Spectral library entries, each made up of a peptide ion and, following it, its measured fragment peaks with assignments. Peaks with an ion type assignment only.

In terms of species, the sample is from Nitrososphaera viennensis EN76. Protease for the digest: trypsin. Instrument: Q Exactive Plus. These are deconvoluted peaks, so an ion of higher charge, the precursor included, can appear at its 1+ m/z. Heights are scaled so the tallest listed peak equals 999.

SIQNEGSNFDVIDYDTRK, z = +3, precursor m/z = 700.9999
147.113 16 y1
173.128 999 a2
201.123 190 b2
202.081 16 internal-SN
226.082 79 internal-NE-H2O
243.108 34 internal-QN
244.092 42 internal-NE
303.213 40 y2
311.171 17 b3-H2O
329.181 55 b3
404.262 274 y3
455.735 19 y7++
519.287 54 y4
682.351 201 y5
765.360 52 y13++
797.381 483 y6
886.907 25 y15++
910.461 289 y7
1009.527 157 y8
1124.555 163 y9
Probability: 0.99

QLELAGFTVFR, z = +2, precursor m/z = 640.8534
101.071 114 a1
102.055 181 immonium E
120.081 75 immonium F
129.066 48 internal-AG
157.133 40 internal-LA-CO
175.119 149 y1
185.128 22 internal-LA
214.155 549 a2
215.139 22 internal-LE-CO
224.139 284 b2-H2O
225.123 287 b2-NH3
242.150 252 b2
243.133 86 internal-LE
305.163 21 y2-NH3
322.187 49 y2
353.182 211 b3-H2O
354.165 351 b3-NH3
371.192 158 b3
421.251 85 y3
466.268 74 b4-H2O
467.250 101 b4-NH3
522.302 136 y4
537.301 30 b5-H2O
538.292 19 b5-NH3
669.376 105 y5
726.394 999 y6
797.429 922 y7
910.514 477 y8
1021.546 15 y9-H2O
1039.557 750 y9
1152.633 54 y10
Probability: 0.99